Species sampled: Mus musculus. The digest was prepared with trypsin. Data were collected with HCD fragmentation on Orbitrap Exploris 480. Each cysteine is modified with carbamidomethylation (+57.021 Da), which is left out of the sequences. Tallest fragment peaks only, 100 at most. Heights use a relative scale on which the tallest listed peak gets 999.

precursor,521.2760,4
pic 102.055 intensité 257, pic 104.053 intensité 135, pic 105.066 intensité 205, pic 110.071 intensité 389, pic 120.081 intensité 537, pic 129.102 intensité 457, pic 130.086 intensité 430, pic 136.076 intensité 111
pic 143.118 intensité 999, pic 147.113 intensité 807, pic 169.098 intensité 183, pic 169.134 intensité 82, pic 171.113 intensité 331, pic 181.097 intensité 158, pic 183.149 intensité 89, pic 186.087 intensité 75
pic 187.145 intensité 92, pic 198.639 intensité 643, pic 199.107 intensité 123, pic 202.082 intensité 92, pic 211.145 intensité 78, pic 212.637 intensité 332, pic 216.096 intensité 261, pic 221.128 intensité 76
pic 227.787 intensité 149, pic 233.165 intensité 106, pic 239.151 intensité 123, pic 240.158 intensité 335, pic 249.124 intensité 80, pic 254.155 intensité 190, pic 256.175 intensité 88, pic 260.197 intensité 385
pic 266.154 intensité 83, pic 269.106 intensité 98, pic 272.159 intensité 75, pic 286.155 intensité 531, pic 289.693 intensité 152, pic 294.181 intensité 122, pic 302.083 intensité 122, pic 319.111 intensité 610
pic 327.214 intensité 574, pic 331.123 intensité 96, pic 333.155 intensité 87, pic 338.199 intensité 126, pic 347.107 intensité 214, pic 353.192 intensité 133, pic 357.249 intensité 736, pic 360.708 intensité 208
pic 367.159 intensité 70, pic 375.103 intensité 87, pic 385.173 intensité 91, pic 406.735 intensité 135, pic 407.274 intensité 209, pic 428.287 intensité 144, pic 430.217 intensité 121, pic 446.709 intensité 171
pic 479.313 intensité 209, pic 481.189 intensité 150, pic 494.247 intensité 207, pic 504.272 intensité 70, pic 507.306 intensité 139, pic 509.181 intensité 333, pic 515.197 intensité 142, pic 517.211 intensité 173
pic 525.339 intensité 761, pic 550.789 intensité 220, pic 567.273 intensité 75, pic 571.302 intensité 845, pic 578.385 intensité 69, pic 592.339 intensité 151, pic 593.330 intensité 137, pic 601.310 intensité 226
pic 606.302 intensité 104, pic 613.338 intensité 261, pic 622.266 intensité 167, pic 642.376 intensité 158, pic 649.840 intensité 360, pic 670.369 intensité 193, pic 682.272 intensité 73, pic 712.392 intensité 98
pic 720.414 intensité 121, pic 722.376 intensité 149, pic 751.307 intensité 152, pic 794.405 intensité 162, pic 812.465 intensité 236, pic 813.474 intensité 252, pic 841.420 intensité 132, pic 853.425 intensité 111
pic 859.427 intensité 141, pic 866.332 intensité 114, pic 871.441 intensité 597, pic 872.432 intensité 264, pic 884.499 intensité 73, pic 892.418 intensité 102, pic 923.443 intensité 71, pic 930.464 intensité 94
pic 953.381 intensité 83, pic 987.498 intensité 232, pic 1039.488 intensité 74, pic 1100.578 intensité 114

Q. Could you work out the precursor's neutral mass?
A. 2081.075 Da, i.e. (m/z − 1.00728) × 4.

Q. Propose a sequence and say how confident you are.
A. VRAPM(ox)VNPTLGAHEADFLK - probable, 85%; else VRAP(ox)MVNPTLGAHEADFLK - outside chance, 10%
These differ only in where the modification sits.

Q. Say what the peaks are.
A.
mz,ion
147.113,y1
260.197,y2
593.330,y5
722.376,y6
859.427,y7
430.217,y7²⁺
930.464,y8
987.498,y9
494.247,y9²⁺
1100.578,y10
550.789,y10²⁺
601.310,y11²⁺
649.840,y12²⁺
256.175,b2
327.214,b3
212.637,b4²⁺
571.302,b5
286.155,b5²⁺
670.369,b6
129.102,y1-H2O
130.086,y1-NH3
841.420,y7-H2O
239.151,b2-NH3
120.081,b2-NH3²⁺
507.306,b5-CH4SO
720.414,b7-CH4SO
642.376,a6
272.159,int TLG
102.055,imm(E)
104.053,imm(M)
110.071,imm(H)

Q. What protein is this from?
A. NAD(P) transhydrogenase, mitochondrial (Nnt, Q61941), residues 128 to 146 (shared; other genes: 1).

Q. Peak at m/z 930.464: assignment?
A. m/z: 930.464 | Ion: y8 | Description: the last 8 residues (AHEADFLK), charge 1+

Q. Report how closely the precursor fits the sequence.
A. The theoretical m/z is 521.2755, which gives an error of +1.0 ppm.